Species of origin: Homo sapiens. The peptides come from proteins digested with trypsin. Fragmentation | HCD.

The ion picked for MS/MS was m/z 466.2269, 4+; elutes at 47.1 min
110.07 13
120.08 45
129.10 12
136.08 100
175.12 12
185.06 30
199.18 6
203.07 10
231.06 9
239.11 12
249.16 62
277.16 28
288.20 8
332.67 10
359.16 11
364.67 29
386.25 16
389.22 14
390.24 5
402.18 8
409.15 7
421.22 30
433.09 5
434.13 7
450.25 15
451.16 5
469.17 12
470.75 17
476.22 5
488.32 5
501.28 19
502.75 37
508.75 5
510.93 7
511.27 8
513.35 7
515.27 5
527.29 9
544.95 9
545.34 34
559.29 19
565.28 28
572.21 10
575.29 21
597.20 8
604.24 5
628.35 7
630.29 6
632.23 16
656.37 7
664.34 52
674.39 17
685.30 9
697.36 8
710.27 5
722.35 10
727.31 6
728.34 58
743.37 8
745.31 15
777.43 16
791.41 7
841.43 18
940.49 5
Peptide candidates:
* DDTHYLLYIYDKM[Oxidation]R	confident, 99%
Elemental formula: C84H124N20O26S
Precursor error: +3.7 ppm
Explained intensity: 70%
Observed mass: 1860.878 Da
Peaks accounted for:
  175.12 y1
  450.25 y3
  565.28 y4
  728.34 y5
  364.67 y5++
  841.43 y6
  421.22 y6++
  502.75 y7++
  559.29 y8++
  697.36 y10++
  510.93 y11+++
  231.06 b2
  469.17 b4
  632.23 b5
  745.31 b6
  386.25 y3-CH4SO
  501.28 y4-CH4SO
  664.34 y5-CH4SO
  332.67 y5-CH4SO++
  777.43 y6-CH4SO
  389.22 y6-CH4SO++
  940.49 y7-CH4SO
  470.75 y7-CH4SO++
  527.29 y8-CH4SO++
  451.16 b4-H2O
  727.31 b6-H2O
  203.07 a2
  604.24 a5
  239.11 TH internal
  249.16 YL-CO internal
  277.16 YL internal
  390.24 YLL internal
  402.18 THY internal
  515.27 THYL internal
  110.07 imm. H
  136.08 imm. Y
  511.27 y11+++ M+1